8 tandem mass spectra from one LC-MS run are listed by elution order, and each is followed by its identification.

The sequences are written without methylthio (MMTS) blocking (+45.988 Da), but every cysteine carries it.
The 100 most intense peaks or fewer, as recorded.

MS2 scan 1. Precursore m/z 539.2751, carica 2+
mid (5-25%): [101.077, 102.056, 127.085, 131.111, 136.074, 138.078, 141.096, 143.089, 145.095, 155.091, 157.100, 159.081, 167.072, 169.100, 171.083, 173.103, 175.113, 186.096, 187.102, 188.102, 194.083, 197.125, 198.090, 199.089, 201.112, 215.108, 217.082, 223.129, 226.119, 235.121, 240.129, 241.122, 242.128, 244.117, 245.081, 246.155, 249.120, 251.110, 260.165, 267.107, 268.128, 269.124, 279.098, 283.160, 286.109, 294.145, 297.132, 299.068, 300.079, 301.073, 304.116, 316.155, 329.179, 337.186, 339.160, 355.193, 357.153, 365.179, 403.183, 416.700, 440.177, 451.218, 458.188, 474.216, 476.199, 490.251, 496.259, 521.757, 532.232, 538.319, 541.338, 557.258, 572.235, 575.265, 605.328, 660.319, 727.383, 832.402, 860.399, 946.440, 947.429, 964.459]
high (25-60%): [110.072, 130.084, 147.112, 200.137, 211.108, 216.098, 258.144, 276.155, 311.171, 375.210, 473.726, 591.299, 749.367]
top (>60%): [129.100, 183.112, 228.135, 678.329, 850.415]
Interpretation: LNTASTDVEK
Certainty: 99%
Modified residues: none
Elemental formula: C44H76N12O19
Calculated mass: 1076.5350 Da
Peak identities:
m/z 102.056: imm E
m/z 147.112: y1
m/z 188.102: int NT-CO
m/z 200.137: a2
m/z 211.108: b2-NH3
m/z 216.098: int NT
m/z 217.082: int TD
m/z 228.135: b2
m/z 258.144: y2-H2O
m/z 276.155: y2
m/z 304.116: int STD
m/z 311.171: b3-H2O
m/z 329.179: b3
m/z 403.183: int STDV
m/z 473.726: y9-H2O++
m/z 474.216: y9-NH3++
m/z 490.251: y4
m/z 591.299: y5
m/z 660.319: y6-H2O
m/z 678.329: y6
m/z 749.367: y7
m/z 832.402: y8-H2O
m/z 850.415: y8
m/z 946.440: y9-H2O
m/z 947.429: y9-NH3
m/z 964.459: y9

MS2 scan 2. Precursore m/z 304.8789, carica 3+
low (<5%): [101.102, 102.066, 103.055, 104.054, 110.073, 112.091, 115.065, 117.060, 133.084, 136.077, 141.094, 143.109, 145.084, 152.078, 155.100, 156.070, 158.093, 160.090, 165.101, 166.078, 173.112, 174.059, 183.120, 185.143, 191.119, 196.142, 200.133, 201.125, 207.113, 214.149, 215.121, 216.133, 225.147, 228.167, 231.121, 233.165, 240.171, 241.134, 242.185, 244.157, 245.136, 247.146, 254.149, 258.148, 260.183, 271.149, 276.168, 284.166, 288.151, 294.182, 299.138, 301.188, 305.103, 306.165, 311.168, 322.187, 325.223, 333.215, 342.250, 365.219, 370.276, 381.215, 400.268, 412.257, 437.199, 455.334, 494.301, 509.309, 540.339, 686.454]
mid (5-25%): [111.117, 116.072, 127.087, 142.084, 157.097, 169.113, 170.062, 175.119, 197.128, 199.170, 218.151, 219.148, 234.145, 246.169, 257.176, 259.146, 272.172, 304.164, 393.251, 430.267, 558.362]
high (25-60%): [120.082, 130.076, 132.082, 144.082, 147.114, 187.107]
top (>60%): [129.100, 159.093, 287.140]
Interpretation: LLKKPVSK
Certainty: 90%
Modified residues: none
Elemental formula: C43H81N11O10
Calculated mass: 911.6168 Da
Peak identities:
m/z 147.114: y1
m/z 216.133: y2-H2O
m/z 234.145: y2
m/z 242.185: b4++
m/z 333.215: y3
m/z 400.268: y7++
m/z 412.257: y4-H2O
m/z 430.267: y4
m/z 558.362: y5
m/z 686.454: y6

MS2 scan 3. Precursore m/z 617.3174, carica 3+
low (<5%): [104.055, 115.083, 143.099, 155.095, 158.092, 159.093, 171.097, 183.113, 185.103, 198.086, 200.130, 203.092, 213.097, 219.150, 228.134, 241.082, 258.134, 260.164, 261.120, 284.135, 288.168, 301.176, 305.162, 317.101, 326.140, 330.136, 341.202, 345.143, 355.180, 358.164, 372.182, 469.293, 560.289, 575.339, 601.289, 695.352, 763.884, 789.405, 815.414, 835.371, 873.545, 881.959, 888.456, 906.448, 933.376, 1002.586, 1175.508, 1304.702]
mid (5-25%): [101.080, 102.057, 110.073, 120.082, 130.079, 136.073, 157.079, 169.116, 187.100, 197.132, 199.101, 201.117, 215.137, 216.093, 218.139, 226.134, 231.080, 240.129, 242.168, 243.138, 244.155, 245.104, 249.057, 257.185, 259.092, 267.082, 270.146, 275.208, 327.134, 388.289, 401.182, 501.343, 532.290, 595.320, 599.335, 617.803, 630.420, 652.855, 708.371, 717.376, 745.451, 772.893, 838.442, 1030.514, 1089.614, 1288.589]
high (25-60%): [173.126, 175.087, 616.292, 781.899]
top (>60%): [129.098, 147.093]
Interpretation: SSIEESQSEKDELLKK
Certainty: 99%
Modified residues: none
Elemental formula: C77H132N20O32
Calculated mass: 1848.9317 Da
Peak identities:
m/z 260.164: a3
m/z 270.146: b3-H2O
m/z 275.208: y2
m/z 345.143: int ESQ
m/z 388.289: y3
m/z 630.420: y5
m/z 652.855: y11++
m/z 708.371: y12-H2O++
m/z 717.376: y12++
m/z 745.451: y6
m/z 772.893: y13-H2O++
m/z 781.899: y13++
m/z 838.442: y14++
m/z 873.545: y7
m/z 881.959: y15++
m/z 1002.586: y8
m/z 1089.614: y9
m/z 1304.702: y11

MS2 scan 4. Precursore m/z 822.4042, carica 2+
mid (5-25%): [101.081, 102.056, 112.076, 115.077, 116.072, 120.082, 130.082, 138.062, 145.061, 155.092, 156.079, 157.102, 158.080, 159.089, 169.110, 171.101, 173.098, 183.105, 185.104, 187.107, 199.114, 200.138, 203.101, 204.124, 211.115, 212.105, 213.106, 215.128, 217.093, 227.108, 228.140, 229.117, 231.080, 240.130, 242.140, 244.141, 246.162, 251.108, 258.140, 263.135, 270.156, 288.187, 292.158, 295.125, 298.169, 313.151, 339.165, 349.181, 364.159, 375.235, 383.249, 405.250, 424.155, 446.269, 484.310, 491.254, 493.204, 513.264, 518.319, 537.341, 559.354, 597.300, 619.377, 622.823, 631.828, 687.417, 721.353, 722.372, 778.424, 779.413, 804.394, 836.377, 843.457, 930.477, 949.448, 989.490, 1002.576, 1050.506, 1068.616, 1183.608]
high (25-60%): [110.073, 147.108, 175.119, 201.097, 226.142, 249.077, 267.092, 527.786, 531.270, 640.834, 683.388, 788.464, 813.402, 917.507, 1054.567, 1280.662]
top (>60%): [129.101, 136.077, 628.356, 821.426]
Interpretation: EAYPEHETQLASIR
Certainty: 99%
Modified residues: none
Elemental formula: C71H110N20O25
Calculated mass: 1642.7951 Da
Peak identities:
m/z 102.056: a1
m/z 110.073: imm H
m/z 136.077: imm Y
m/z 175.119: y1
m/z 364.159: int PEH
m/z 375.235: y3
m/z 446.269: y4
m/z 493.204: int PEHE
m/z 527.786: y9++
m/z 559.354: y5
m/z 631.828: y11-H2O++
m/z 640.834: y11++
m/z 687.417: y6
m/z 722.372: y12++
m/z 788.464: y7
m/z 813.402: p-H2O++
m/z 917.507: y8
m/z 1054.567: y9
m/z 1183.608: y10
m/z 1280.662: y11

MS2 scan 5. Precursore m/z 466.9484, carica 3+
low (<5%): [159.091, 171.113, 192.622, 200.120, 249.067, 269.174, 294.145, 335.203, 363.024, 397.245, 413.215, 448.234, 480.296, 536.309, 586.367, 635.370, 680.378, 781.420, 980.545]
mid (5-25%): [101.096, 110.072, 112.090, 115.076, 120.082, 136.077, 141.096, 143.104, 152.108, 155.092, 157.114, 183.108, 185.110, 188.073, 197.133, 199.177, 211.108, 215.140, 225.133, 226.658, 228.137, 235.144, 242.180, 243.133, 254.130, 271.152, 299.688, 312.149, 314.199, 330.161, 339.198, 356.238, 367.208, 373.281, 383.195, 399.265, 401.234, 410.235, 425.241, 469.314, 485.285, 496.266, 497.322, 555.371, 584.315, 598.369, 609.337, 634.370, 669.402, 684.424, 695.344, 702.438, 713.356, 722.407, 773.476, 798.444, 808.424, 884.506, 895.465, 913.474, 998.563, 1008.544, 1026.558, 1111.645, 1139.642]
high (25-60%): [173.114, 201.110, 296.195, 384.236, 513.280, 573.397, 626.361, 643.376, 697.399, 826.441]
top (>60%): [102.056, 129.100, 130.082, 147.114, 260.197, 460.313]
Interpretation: LNRLEAELSLLK
Certainty: 99%
Modified residues: none
Elemental formula: C62H111N17O19
Calculated mass: 1397.8242 Da
Peak identities:
m/z 102.056: imm E
m/z 147.114: y1
m/z 192.622: b3++
m/z 211.108: b2-NH3
m/z 215.140: int LE-CO
m/z 228.137: b2
m/z 243.133: int LE
m/z 260.197: y2
m/z 271.152: int NR
m/z 356.238: a3
m/z 367.208: b3-NH3
m/z 373.281: y3
m/z 384.236: b3
m/z 460.313: y4
m/z 480.296: b4-NH3
m/z 497.322: b4
m/z 513.280: int NRLE
m/z 573.397: y5
m/z 598.369: a5
m/z 609.337: b5-NH3
m/z 626.361: b5
m/z 634.370: y11-H2O++
m/z 643.376: y11++
m/z 669.402: a6
m/z 680.378: b6-NH3
m/z 684.424: y6-H2O
m/z 697.399: b6
m/z 702.438: y6
m/z 773.476: y7
m/z 798.444: a7
m/z 808.424: b7-H2O
m/z 826.441: b7
m/z 884.506: y8-H2O
m/z 998.563: a9
m/z 1008.544: b9-H2O
m/z 1026.558: b9
m/z 1111.645: a10
m/z 1139.642: b10

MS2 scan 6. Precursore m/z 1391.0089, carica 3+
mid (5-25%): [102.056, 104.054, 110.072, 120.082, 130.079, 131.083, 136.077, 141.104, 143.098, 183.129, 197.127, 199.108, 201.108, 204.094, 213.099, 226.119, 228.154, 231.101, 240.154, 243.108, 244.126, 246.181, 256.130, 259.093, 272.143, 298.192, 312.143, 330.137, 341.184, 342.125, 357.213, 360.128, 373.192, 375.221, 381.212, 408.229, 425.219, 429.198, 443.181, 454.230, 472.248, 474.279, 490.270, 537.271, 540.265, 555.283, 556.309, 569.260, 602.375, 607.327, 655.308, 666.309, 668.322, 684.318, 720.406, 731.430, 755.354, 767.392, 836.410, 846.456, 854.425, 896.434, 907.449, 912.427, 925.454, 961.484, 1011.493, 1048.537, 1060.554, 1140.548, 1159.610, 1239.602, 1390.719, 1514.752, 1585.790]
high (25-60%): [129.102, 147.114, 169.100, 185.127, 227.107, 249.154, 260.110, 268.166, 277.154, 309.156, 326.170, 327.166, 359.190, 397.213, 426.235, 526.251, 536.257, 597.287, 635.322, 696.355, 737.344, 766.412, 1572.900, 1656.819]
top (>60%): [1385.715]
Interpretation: SAPAVEEAVAEEKTEDSVLTEETVAAEPEVVDDEKVEVK
Certainty: 99%
Modified residues: none
Elemental formula: C177H288N42O73
Calculated mass: 4170.0115 Da
Peak identities:
m/z 102.056: imm E
m/z 129.102: y1-H2O
m/z 147.114: y1
m/z 246.181: y2
m/z 256.130: b3
m/z 268.166: int PAV
m/z 309.156: b4-H2O
m/z 326.170: int PEV
m/z 327.166: b4
m/z 341.184: int EKT-H2O
m/z 357.213: y3-H2O
m/z 359.190: int EKT
m/z 375.221: y3
m/z 408.229: b5-H2O
m/z 426.235: b5
m/z 429.198: int AVEE
m/z 472.248: y8-H2O++
m/z 526.251: int PAVEE
m/z 537.271: b6-H2O
m/z 540.265: int PEVVD
m/z 555.283: b6
m/z 597.287: int PAVEEA
m/z 666.309: b7-H2O
m/z 684.318: b7
m/z 731.430: y6
m/z 737.344: b8-H2O
m/z 755.354: b8
m/z 836.410: b9-H2O
m/z 846.456: y7
m/z 854.425: b9
m/z 907.449: b10-H2O
m/z 925.454: b10
m/z 961.484: y8
m/z 1060.554: y9
m/z 1159.610: y10
m/z 1385.715: y12
m/z 1514.752: y13
m/z 1585.790: y14
m/z 1656.819: y15

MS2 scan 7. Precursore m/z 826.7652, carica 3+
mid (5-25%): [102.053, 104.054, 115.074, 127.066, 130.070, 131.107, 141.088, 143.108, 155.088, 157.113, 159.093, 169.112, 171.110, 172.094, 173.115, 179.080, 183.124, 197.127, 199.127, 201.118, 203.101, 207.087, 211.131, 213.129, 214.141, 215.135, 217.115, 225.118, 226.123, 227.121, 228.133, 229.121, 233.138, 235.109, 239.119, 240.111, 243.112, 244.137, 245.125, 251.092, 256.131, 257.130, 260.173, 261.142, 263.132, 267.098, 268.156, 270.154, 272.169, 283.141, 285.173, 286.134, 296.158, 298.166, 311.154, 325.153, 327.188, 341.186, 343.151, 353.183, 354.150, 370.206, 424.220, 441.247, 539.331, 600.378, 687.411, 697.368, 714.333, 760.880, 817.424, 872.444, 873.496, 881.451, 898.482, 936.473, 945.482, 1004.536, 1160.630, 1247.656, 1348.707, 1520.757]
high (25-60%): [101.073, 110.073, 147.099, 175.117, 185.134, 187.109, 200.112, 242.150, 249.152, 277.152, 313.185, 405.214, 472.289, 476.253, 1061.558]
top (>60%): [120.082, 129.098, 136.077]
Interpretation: YLQAIQQLGDTSVGMWSKPTVR
Certainty: 99%
Modified residues: none
Elemental formula: C110H176N30O33S
Calculated mass: 2477.2737 Da
Peak identities:
m/z 104.054: imm M
m/z 136.077: imm Y
m/z 159.093: imm W
m/z 175.117: y1
m/z 228.133: y4-NH3++
m/z 277.152: b2
m/z 313.185: int LQA
m/z 370.206: int IQQ
m/z 405.214: b3
m/z 441.247: int QAIQ
m/z 472.289: y4
m/z 476.253: b4
m/z 600.378: y5
m/z 687.411: y6
m/z 760.880: y14++
m/z 817.424: y15++
m/z 872.444: y16-H2O++
m/z 873.496: y7
m/z 881.451: y16++
m/z 936.473: y17-H2O++
m/z 945.482: y17++
m/z 1004.536: y8
m/z 1061.558: y9
m/z 1160.630: y10
m/z 1247.656: y11
m/z 1348.707: y12
m/z 1520.757: y14

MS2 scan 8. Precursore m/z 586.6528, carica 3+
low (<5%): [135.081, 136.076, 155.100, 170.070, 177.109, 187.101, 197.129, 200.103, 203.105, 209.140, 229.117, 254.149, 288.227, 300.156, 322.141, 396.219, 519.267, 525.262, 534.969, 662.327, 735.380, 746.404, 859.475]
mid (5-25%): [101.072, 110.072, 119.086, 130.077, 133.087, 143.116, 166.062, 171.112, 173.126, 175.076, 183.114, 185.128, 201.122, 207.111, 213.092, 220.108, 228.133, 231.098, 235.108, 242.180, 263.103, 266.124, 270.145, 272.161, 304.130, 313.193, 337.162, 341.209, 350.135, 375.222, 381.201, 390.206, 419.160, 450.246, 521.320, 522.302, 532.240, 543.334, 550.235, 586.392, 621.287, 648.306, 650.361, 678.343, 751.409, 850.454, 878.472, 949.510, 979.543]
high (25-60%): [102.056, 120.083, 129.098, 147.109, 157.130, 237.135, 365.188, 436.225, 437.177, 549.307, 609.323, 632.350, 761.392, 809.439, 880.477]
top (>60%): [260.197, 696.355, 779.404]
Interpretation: VHQALTEVAISSFDIK
Certainty: 99%
Modified residues: none
Elemental formula: C79H128N20O25
Calculated mass: 1756.9359 Da
Peak identities:
m/z 102.056: imm E
m/z 110.072: imm H
m/z 120.083: imm F
m/z 143.116: int VA-CO
m/z 171.112: int VA
m/z 183.114: int IS-H2O
m/z 185.128: int AL
m/z 200.103: int QA
m/z 201.122: int IS
m/z 207.111: int SF-CO
m/z 209.140: a2
m/z 229.117: int EV
m/z 231.098: int TE
m/z 235.108: int SF
m/z 237.135: b2
m/z 254.149: int AIS-H2O
m/z 260.197: y2
m/z 263.103: int FD
m/z 266.124: int HQ
m/z 272.161: int AIS
m/z 300.156: int EVA
m/z 304.130: int SSF-H2O
m/z 322.141: int SSF
m/z 337.162: int HQA
m/z 350.135: int SFD
m/z 375.222: y3
m/z 381.201: b7-H2O++
m/z 390.206: b7++
m/z 396.219: y7-H2O++
m/z 436.225: b4
m/z 450.246: int HQAL
m/z 609.323: y5
m/z 632.350: b6-H2O
m/z 650.361: b6
m/z 678.343: y6-H2O
m/z 696.355: y6
m/z 751.409: a7
m/z 761.392: b7-H2O
m/z 779.404: b7
m/z 809.439: y7
m/z 878.472: b8
m/z 880.477: y8
m/z 949.510: b9
m/z 979.543: y9

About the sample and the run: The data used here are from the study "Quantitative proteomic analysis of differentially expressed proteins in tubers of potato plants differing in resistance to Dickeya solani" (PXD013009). Organism(s): Solanum tuberosum. The study compares tuber proteomes of potato cultivars and diploid Solanum hybrid clones that are highly resistant or susceptible to the soft-rot bacterium Dickeya solani. Tubers were wounded and inoculated with bacteria, mock-inoculated with water, or left intact, and sampled 8 hours later for label-free proteomics. Lyophilized tuber tissue solubilized in ammonium bicarbonate/SDS, acetone precipitated, Lys-C and trypsin digested; nanoACQUITY BEH C18 nano-LC (5-35% acetonitrile, 180 min) coupled to Q Exactive, data-dependent MS/MS. Sample conditions: material: tuber tissue. Digested with trypsin. What were the spectra measured on? Q Exactive.